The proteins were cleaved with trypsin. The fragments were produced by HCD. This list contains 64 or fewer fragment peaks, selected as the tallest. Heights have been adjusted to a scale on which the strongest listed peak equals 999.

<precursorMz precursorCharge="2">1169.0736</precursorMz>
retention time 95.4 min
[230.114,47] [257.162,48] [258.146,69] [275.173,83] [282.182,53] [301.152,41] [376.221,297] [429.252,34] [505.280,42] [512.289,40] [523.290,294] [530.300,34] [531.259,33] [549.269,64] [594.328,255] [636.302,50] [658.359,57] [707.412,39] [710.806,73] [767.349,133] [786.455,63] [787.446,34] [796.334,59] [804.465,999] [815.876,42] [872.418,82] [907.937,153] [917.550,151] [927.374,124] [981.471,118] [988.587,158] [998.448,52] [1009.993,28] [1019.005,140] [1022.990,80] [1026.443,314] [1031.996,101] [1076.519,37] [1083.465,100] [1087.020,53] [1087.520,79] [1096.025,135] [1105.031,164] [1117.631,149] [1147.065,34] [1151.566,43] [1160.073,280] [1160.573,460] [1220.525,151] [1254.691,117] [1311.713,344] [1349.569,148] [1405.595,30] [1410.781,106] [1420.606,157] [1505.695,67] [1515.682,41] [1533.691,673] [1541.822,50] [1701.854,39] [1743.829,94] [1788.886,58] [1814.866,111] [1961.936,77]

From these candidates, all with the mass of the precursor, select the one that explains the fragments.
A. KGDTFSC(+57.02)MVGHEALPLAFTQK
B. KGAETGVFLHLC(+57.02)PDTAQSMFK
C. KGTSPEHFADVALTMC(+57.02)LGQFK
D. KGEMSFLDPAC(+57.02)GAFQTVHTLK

Selected: A, KGDTFSC(+57.02)MVGHEALPLAFTQK.

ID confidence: firm, 99%
Peaks accounted for: 230.11 [internal TQ] | 257.16 [y2-H2O] | 258.15 [y2-NH3] | 275.17 [y2] | 282.18 [internal ALP] | 301.15 [b3] | 376.22 [y3] | 429.25 [internal PLAF] | 505.28 [y4-H2O] | 523.29 [y4] | 530.30 [internal PLAFT] | 531.26 [b5-H2O] | 549.27 [b5] | 594.33 [y5] | 636.30 [b6] | 658.36 [internal PLAFTQ] | 707.41 [y6] | 710.81 [b13++] | 767.35 [b14++] | 786.46 [y7-H2O] | 787.45 [y7-NH3] | 796.33 [b7] | 804.47 [y7] | 815.88 [b15++] | 872.42 [b16++] | 907.94 [b17++] | 917.55 [y8] | 927.37 [b8] | 981.47 [b18++] | 988.59 [y9] | 998.45 [a9] | 1009.99 [y18-H2O++] | 1019.01 [y18++] | 1022.99 [b19-H2O++] | 1026.44 [b9] | 1032.00 [b19++] | 1076.52 [y19++] | 1083.47 [b10] | 1087.02 [b20-H2O++] | 1087.52 [b20-NH3++] | 1096.03 [b20++] | 1105.03 [y20++] | 1117.63 [y10] | 1160.07 [parent-H2O++] | 1160.57 [parent-NH3++] | 1220.53 [b11] | 1254.69 [y11] | 1311.71 [y12] | 1349.57 [b12] | 1410.78 [y13] | 1420.61 [b13] | 1505.70 [a14] | 1515.68 [b14-H2O] | 1533.69 [b14] | 1541.82 [y14] | 1701.85 [y15] | 1743.83 [b16] | 1788.89 [y16] | 1814.87 [b17] | 1961.94 [b18]